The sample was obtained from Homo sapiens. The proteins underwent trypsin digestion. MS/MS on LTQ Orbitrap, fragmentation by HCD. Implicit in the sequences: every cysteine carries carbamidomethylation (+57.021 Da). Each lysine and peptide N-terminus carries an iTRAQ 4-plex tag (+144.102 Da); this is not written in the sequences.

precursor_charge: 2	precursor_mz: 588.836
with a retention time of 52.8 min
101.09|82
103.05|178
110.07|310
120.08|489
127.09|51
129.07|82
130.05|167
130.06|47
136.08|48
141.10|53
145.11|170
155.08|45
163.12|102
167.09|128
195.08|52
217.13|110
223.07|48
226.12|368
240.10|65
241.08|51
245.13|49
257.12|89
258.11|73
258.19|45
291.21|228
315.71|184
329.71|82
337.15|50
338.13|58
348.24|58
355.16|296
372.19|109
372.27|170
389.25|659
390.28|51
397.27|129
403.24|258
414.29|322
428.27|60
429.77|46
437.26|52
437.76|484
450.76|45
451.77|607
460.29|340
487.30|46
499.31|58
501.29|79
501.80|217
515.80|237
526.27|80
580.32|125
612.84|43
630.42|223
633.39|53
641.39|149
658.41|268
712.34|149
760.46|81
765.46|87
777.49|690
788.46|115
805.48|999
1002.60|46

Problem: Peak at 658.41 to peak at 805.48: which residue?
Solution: Delta = 147.07; match: phenylalanine (F) (residue mass 147.07).

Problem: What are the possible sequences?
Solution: IRPFFPQQ
P(correct): 99%
Alternatives: none close

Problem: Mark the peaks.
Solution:
  372.19 y3
  258.19 b1
  414.29 b2
  658.41 b4
  329.71 b4++
  805.48 b5
  403.24 b5++
  451.77 b6++
  515.80 b7++
  129.07 y1-H2O
  130.05 y1-NH3
  257.12 y2-H2O
  258.11 y2-NH3
  355.16 y3-NH3
  397.27 b2-NH3
  641.39 b4-NH3
  788.46 b5-NH3
  630.42 a4
  777.49 a5
  580.32 prec-NH3++
  217.13 int. PF-CO
  226.12 int. PQ
  245.13 int. PF
  120.08 F immonium
  145.11 tag ion

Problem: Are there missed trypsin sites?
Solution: The peptide contains none.